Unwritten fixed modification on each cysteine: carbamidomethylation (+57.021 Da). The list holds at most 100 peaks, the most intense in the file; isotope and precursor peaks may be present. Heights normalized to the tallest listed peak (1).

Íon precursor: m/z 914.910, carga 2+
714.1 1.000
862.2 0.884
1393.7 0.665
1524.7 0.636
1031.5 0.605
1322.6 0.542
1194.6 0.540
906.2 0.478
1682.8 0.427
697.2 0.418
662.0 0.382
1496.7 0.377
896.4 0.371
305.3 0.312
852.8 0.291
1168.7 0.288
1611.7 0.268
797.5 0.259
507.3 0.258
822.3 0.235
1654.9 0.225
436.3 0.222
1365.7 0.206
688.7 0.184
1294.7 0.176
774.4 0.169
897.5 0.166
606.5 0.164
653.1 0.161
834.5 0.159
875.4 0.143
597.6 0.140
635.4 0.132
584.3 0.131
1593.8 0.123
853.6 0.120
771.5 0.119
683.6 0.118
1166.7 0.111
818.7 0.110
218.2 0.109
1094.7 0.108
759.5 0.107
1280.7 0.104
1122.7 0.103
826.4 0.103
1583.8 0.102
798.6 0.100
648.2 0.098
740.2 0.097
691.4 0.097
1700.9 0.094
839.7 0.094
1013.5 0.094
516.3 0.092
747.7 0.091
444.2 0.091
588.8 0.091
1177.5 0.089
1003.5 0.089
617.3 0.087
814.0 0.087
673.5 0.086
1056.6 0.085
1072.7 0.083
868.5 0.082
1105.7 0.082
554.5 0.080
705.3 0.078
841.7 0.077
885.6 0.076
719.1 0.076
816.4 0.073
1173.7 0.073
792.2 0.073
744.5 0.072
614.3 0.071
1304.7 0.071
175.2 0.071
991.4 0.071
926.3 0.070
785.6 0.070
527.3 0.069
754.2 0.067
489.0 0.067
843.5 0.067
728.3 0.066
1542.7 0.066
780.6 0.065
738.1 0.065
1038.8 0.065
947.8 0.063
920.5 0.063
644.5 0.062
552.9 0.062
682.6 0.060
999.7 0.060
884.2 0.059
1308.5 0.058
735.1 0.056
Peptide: SAEDTRNQEYQAMSAK
Match confidence: almost certain
Alternatives: -
Molecular formula: C73H117N23O30S
Calculated monoisotopic mass: 1827.8057 Da
Precursor neutral mass: 1827.805 Da
Explained peaks: 218.2 = y2, 305.3 = y3, 436.3 = y4, 507.3 = y5, 635.4 = y6, 714.1 = y12 2+, 771.5 = y13 2+, 774.4 = b7, 1031.5 = b9, 516.3 = b9 2+, 1194.6 = b10, 1322.6 = b11, 662.0 = b11 2+, 1393.7 = b12, 697.2 = b12 2+, 1524.7 = b13, 1611.7 = b14, 1682.8 = b15, 617.3 = y6-H2O, 780.6 = y7-H2O, 1013.5 = b9-H2O, 1177.5 = b10-NH3, 1304.7 = b11-H2O, 1593.8 = b14-H2O, 1003.5 = a9, 1365.7 = a12, 1496.7 = a13, 906.2 = parent-H2O 2+

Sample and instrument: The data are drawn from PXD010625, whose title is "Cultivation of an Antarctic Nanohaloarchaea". Conditions of this sample: run type: fraction series; organism: Candidatus Nanohaloarchaeum antarcticus with Halorubrum lacusprofundi (enrichment co-culture); material: cells (whole cell protein extract); extract: SDS-PAGE gel slice, in-gel trypsin digest; fraction: gel slice 52-95 kDa. Protease: trypsin. Source instrument: Orbitrap Fusion Lumos. Low-resolution MS/MS; allow 0.5 m/z on fragment masses.